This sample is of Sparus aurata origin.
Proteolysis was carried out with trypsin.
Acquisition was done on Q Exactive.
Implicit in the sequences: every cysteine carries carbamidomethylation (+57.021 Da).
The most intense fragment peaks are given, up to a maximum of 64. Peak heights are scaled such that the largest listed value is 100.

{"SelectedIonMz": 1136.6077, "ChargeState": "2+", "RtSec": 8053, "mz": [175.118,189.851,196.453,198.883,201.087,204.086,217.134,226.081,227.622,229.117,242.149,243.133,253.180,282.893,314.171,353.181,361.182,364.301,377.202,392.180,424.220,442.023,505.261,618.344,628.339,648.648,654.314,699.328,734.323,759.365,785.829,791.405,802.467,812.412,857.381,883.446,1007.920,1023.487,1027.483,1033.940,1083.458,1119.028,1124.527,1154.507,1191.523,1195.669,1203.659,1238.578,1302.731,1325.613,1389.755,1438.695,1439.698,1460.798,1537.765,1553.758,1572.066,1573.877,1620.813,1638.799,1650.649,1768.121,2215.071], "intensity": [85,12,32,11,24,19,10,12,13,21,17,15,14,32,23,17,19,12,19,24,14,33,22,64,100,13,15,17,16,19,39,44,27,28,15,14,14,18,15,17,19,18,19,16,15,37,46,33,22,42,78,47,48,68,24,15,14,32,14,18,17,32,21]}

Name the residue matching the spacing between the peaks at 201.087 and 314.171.
Gap: 113.084 | Match: leucine or isoleucine (L/I) | Residue mass: 113.084

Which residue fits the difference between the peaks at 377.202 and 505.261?
The interval measures 128.059 and matches glutamine (Q), residue mass 128.059.

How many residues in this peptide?
Residues: 21.

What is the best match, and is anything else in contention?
{"AELEQQLASVNSTVAILQTEK": "near certain, 99%"}

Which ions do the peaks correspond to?
| m/z | ion |
|---|---|
| 1389.76 | y13 |
| 1460.80 | y14 |
| 618.34 | y5 |
| 1203.66 | y11 |
| 1573.88 | y15 |
| 812.41 | b7 |
| 802.47 | y7 |
| 201.09 | b2 |
| 314.17 | b3 |
| 1302.73 | y12 |
| 505.26 | y4 |
| 377.20 | y3 |
| 699.33 | b6 |
| 883.45 | b8 |

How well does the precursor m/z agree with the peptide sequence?
Calculated m/z: 1136.6052; error: +2.2 ppm.